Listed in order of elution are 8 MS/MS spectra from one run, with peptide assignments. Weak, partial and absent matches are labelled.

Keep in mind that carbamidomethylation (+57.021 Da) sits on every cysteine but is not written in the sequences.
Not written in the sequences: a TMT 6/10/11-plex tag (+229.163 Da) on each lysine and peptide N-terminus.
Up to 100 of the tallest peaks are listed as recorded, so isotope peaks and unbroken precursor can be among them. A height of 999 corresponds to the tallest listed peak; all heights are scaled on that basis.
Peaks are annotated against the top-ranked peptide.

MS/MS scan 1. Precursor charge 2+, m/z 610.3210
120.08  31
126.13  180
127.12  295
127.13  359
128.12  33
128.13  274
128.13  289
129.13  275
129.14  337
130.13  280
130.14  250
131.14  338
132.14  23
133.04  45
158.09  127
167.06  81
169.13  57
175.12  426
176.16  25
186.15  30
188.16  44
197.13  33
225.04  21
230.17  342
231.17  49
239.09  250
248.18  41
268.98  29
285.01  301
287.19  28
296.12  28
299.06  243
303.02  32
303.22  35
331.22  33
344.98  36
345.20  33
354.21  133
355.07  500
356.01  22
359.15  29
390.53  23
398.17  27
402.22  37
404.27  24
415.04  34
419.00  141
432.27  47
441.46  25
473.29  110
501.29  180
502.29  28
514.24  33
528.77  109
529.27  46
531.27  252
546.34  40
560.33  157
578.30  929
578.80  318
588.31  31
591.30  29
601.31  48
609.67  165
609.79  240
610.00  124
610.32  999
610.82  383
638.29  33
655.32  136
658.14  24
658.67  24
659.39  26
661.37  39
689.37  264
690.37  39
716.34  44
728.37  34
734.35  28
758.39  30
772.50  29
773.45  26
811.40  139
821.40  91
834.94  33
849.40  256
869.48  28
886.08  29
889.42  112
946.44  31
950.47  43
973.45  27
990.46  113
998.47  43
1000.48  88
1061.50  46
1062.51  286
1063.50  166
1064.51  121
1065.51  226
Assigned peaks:
175.12 y1
531.27 y4
889.42 y7
331.22 b1
432.27 b2
560.33 b3
689.37 b4
849.40 b5
946.44 b6
158.09 y1-NH3
354.21 y3-NH3
514.24 y4-NH3
303.22 a1
404.27 a2
661.37 a4
821.40 a5
601.31 precursor-H2O²⁺
610.32 precursor²⁺
359.15 int. TQE
133.04 imm. C(cam)
230.17 tag ion
126.13 reporter
127.12 reporter
127.13 reporter
128.12 reporter
128.13 reporter
128.13 reporter
129.13 reporter
129.14 reporter
130.13 reporter
130.14 reporter
131.14 reporter
132.14 reporter M+1
231.17 tag ion M+1
610.82 precursor²⁺ M+1
690.37 b4 M+1
Best candidate: TTQECPVR [0.85]; alternatively another sequence or form [0.15]
Modified residues: only the fixed ones; Molecular formula: C47[13C]4H87N14[15N]O17S; Monoisotopic mass: 1218.6230 Da; Precursor mass error: +3.7 ppm; Taxon: Homo sapiens

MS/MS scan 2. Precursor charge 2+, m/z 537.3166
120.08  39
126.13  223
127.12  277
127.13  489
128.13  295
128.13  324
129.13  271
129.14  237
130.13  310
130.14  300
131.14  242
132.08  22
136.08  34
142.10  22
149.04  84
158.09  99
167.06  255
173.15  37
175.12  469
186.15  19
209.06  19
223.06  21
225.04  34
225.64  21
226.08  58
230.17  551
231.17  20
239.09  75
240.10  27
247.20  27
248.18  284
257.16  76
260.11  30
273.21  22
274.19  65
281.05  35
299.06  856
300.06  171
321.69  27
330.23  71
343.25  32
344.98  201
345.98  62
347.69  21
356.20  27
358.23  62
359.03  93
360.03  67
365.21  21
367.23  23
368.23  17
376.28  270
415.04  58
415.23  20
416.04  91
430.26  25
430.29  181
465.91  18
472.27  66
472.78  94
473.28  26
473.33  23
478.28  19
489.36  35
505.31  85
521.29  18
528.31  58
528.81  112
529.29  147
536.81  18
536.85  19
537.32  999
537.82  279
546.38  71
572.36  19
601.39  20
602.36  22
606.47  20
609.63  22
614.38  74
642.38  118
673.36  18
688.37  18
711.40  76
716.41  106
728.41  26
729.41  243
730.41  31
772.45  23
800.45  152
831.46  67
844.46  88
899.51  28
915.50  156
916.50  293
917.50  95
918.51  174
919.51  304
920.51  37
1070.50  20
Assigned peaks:
175.12 y1
274.19 y2
602.36 y6
716.41 y7
358.23 b1
472.27 b2
529.29 b3
642.38 b4
729.41 b5
800.45 b6
899.51 b7
158.09 y1-NH3
257.16 y2-NH3
415.23 y4-NH3
711.40 b5-H2O
330.23 a1
614.38 a4
772.45 a6
528.31 precursor-H2O²⁺
528.81 precursor-NH3²⁺
537.32 precursor²⁺
230.17 tag ion
126.13 reporter
127.12 reporter
127.13 reporter
128.13 reporter
128.13 reporter
129.13 reporter
129.14 reporter
130.13 reporter
130.14 reporter
131.14 reporter
231.17 tag ion M+1
473.28 b2 M+1
537.82 precursor²⁺ M+1
730.41 b5 M+1
Best candidate: QNGLSAVR [0.90]
Modified residues: only the fixed ones; Molecular formula: C42[13C]4H81N14[15N]O14; Monoisotopic mass: 1072.6192 Da; Precursor mass error: -0.5 ppm; Taxon: Homo sapiens

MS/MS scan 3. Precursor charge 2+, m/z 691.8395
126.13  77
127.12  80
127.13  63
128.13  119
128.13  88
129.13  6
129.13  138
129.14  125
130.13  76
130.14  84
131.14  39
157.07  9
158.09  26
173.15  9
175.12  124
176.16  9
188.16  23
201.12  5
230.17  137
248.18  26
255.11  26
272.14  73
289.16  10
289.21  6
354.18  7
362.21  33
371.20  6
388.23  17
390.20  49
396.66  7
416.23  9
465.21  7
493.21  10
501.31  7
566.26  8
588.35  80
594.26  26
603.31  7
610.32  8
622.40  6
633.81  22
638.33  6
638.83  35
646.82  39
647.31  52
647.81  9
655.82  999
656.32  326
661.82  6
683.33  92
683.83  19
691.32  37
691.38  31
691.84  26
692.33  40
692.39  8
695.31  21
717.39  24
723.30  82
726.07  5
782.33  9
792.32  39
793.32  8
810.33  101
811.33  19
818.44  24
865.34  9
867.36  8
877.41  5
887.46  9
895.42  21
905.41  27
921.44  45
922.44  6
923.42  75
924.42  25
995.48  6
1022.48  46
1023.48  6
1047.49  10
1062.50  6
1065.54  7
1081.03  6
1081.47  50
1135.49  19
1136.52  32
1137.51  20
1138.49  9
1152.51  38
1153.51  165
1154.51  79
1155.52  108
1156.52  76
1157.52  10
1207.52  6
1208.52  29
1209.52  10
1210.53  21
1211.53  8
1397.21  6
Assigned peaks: no ion series assigned
Best candidate: unknown

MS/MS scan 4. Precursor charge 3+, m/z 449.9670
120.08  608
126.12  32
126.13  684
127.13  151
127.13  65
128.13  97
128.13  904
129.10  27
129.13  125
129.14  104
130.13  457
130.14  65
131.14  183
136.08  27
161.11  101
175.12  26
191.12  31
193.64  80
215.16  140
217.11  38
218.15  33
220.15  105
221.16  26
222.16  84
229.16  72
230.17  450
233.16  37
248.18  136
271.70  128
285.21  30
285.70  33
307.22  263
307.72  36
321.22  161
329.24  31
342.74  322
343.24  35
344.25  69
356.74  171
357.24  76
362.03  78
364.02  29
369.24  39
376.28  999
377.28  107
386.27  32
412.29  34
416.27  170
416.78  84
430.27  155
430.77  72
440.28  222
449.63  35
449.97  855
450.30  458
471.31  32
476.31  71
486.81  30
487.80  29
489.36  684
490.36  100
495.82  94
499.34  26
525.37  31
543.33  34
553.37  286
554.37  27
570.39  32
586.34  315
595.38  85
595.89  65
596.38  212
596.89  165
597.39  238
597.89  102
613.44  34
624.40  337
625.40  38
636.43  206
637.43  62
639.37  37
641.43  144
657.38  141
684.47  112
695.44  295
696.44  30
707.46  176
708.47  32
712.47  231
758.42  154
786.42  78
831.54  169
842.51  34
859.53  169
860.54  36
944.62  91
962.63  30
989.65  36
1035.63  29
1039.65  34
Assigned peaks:
376.28 y1
489.36 y2
636.43 y3
962.63 y6
386.27 b1
193.64 b1²⁺
712.47 b4
356.74 b4²⁺
859.53 b5
430.27 b5²⁺
486.81 b6²⁺
595.38 b3-H2O
695.44 b4-NH3
842.51 b5-NH3
684.47 a4
831.54 a5
449.97 precursor³⁺
120.08 imm. F
230.17 tag ion
126.12 reporter
126.13 reporter
127.13 reporter
127.13 reporter
128.13 reporter
128.13 reporter
129.13 reporter
129.14 reporter
130.13 reporter
130.14 reporter
131.14 reporter
357.24 b4²⁺ M+1
377.28 y1 M+1
430.77 b5²⁺ M+1
450.30 precursor³⁺ M+1
490.36 y2 M+1
637.43 y3 M+1
696.44 b4-NH3 M+1
860.54 b5 M+1
Best candidate: RNIVFLK [0.25]; alternatively another sequence or form [0.75]

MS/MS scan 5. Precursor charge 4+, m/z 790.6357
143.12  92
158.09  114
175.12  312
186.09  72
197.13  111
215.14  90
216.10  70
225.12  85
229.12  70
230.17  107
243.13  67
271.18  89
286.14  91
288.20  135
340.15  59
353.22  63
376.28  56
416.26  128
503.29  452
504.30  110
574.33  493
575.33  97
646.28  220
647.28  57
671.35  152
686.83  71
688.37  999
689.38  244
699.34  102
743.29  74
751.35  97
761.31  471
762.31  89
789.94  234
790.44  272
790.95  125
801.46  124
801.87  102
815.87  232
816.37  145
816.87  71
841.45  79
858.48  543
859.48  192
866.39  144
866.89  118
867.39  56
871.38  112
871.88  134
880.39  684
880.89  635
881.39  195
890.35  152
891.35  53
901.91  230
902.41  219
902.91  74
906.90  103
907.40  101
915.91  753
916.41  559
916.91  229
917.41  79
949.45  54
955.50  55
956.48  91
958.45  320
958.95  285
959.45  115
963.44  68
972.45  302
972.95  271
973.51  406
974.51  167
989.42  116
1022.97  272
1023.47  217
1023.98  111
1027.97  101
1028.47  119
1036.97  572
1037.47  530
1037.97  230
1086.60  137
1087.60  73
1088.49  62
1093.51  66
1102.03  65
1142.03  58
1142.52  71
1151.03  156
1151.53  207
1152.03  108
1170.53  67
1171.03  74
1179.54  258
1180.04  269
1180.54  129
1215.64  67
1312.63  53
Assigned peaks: no ion series assigned
Best candidate: not identified

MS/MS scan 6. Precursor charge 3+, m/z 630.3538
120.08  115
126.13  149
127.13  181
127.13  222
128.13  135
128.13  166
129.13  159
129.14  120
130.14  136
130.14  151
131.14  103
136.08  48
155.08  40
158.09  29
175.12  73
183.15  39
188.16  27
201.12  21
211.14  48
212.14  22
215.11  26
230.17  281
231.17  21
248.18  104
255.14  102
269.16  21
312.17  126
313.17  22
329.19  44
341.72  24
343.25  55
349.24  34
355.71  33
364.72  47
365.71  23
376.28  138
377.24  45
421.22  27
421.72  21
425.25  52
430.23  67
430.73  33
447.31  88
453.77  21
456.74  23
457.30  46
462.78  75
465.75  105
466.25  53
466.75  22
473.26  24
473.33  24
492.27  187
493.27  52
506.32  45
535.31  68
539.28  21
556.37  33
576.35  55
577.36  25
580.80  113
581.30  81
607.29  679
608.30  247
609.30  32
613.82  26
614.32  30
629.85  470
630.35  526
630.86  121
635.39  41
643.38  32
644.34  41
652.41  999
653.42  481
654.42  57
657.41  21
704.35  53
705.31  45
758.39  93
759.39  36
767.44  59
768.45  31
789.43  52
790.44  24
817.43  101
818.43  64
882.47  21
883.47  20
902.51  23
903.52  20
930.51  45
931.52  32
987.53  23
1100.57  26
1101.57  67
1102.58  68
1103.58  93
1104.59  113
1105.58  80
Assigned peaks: no ion series assigned
Best candidate: unknown
A peptide near this m/z would explain some peaks: FDDPLLGPR [z=2] - y1 175.12, y3 329.19, b2 492.27, b3 607.29, y6 652.41, b4 704.35, y7 767.44, b5 817.43, y8 882.47, b6 930.51, b7 987.53

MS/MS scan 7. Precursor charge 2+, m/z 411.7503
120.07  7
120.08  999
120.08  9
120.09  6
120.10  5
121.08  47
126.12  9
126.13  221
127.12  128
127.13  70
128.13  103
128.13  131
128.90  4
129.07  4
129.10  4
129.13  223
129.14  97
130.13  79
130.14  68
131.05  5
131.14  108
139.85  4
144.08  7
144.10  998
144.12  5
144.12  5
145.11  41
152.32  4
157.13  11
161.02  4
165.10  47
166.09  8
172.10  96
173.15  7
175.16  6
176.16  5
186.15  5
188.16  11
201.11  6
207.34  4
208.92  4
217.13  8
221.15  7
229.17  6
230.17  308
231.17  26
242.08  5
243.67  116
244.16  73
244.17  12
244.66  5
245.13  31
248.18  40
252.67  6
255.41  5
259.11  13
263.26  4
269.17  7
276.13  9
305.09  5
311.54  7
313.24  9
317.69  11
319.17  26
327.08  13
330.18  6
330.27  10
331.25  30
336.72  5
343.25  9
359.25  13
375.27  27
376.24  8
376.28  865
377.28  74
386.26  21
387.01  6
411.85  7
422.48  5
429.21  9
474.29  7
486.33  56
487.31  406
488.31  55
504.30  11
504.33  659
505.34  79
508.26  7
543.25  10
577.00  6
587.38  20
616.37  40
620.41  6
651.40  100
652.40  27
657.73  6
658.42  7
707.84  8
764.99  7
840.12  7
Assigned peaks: no ion series assigned
Best candidate: no confident match

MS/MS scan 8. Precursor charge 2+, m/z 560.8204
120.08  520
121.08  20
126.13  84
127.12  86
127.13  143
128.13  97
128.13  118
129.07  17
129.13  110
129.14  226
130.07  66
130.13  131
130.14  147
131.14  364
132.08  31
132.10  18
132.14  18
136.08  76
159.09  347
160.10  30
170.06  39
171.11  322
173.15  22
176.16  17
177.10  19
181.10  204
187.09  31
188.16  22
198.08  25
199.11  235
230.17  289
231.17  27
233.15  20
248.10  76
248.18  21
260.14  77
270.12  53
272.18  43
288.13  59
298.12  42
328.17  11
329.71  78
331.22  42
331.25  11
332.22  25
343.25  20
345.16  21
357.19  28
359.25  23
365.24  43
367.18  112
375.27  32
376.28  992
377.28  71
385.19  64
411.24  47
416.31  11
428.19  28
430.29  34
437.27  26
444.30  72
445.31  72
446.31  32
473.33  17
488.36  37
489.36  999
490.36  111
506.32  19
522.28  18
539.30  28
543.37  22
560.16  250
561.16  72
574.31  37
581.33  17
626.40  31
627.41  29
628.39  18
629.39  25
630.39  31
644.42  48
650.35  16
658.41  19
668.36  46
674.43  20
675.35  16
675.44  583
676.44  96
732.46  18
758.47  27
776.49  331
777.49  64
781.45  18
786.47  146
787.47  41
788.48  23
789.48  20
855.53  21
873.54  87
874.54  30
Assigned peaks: no ion series assigned
Best candidate: unidentified

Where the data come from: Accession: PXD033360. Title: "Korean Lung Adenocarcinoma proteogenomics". The sample originates from Homo sapiens. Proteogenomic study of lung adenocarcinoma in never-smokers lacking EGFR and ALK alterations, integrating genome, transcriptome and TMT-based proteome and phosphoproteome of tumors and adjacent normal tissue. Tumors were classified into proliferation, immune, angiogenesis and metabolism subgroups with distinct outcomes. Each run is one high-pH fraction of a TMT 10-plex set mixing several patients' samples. Recorded for this sample: material: lung tissue; clinical group: never-smoker lung adenocarcinoma without EGFR or ALK alteration; extract: tryptic peptides, high-pH reversed-phase fraction, global proteome; fraction: 10. The digest was prepared with trypsin. Mass spectrometer: Q Exactive. Fragmentation method: HCD.